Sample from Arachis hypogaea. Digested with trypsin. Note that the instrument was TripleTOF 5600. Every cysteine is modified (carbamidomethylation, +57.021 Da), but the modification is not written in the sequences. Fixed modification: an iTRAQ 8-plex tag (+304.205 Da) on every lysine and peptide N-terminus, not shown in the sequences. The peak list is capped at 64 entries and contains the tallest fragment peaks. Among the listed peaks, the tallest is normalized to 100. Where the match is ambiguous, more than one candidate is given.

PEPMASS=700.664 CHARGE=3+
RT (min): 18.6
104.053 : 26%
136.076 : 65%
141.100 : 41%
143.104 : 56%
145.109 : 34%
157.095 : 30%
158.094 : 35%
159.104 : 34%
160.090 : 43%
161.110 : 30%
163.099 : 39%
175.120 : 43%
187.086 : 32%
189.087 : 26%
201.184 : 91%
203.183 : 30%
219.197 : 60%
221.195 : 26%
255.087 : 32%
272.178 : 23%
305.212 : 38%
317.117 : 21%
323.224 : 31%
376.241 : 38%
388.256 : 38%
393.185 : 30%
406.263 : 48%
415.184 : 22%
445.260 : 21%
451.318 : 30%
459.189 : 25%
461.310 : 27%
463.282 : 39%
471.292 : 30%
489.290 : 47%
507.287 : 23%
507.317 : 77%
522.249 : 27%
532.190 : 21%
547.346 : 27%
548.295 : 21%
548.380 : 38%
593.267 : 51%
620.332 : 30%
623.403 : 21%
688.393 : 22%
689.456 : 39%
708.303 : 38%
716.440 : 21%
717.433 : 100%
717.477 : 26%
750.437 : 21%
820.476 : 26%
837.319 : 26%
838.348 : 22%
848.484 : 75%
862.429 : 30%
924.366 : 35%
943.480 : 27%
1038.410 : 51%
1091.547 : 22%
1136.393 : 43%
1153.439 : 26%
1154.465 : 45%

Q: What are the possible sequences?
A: TTPLMVDNSEDAESMR
Confidence in the match: very strong

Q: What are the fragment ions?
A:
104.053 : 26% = Imm-M
136.076 : 65% = unknown
141.100 : 41% = unknown
143.104 : 56% = unknown
145.109 : 34% = unknown
157.095 : 30% = unknown
158.094 : 35% = y1-NH3+
159.104 : 34% = unknown
160.090 : 43% = unknown
161.110 : 30% = unknown
163.099 : 39% = unknown
175.120 : 43% = y1+
187.086 : 32% = unknown
189.087 : 26% = unknown
201.184 : 91% = unknown
203.183 : 30% = unknown
219.197 : 60% = unknown
221.195 : 26% = unknown
255.087 : 32% = unknown
272.178 : 23% = unknown
305.212 : 38% = cleaved tag
317.117 : 21% = unknown
323.224 : 31% = unknown
376.241 : 38% = unknown
388.256 : 38% = unknown
393.185 : 30% = y3+
406.263 : 48% = b1+
415.184 : 22% = unknown
445.260 : 21% = unknown
451.318 : 30% = unknown
459.189 : 25% = unknown
461.310 : 27% = unknown
463.282 : 39% = unknown
471.292 : 30% = unknown
489.290 : 47% = b2-H2O+
507.287 : 23% = unknown
507.317 : 77% = b2+
522.249 : 27% = unknown
532.190 : 21% = unknown
547.346 : 27% = unknown
548.295 : 21% = unknown
548.380 : 38% = unknown
593.267 : 51% = y5+
620.332 : 30% = unknown
623.403 : 21% = unknown
688.393 : 22% = unknown
689.456 : 39% = unknown
708.303 : 38% = y6+
716.440 : 21% = unknown
717.433 : 100% = b4+
717.477 : 26% = unknown
750.437 : 21% = unknown
820.476 : 26% = unknown
837.319 : 26% = unknown
838.348 : 22% = unknown
848.484 : 75% = b5+
862.429 : 30% = unknown
924.366 : 35% = y8+
943.480 : 27% = unknown
1038.410 : 51% = y9+
1091.547 : 22% = unknown
1136.393 : 43% = y10-NH3+
1153.439 : 26% = y10+
1154.465 : 45% = unknown

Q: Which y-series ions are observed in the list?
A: y1, y3, y5, y6, y8, y9 and y10.

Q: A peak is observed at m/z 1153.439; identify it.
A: The peak at m/z 1153.439 is assigned to y10+, which represents the last 10 residues (DNSEDAESMR), charge 1+.

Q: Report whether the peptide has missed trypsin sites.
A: There are none.

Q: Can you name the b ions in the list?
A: b1, b2, b4 and b5.